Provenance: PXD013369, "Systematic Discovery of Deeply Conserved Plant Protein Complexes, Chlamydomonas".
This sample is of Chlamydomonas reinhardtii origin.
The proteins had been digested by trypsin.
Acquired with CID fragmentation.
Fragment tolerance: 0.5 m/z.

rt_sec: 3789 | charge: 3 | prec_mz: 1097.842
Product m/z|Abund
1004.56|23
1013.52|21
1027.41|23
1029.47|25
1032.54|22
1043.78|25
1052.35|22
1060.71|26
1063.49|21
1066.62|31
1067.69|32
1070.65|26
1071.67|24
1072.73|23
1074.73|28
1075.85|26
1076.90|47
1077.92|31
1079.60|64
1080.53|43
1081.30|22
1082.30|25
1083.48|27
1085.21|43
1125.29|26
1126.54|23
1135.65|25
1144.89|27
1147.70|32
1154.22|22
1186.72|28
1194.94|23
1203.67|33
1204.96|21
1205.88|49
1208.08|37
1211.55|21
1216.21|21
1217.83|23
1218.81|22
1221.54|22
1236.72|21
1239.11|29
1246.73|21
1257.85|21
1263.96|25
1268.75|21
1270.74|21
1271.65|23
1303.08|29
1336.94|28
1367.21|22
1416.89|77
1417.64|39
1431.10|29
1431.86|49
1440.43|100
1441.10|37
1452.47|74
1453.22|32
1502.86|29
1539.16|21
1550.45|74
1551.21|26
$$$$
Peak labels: 1004.56 (y9), 1135.65 (y10), 1194.94 (b19(2+)), 1270.74 (y20(2+)), 1303.08 (b21(2+)), 1367.21 (b22(2+)), 1416.89 (b23(2+)), 1440.43 (y23(2+)), 1452.47 (b24(2+)), 1502.86 (b25(2+))
Top candidate: LSLVPEIC[+57.0215]EC[+57.0215]FEDLYC[+57.0215]QMTDTQVATLR, about even, 60%
Measured neutral mass: 3290.504 Da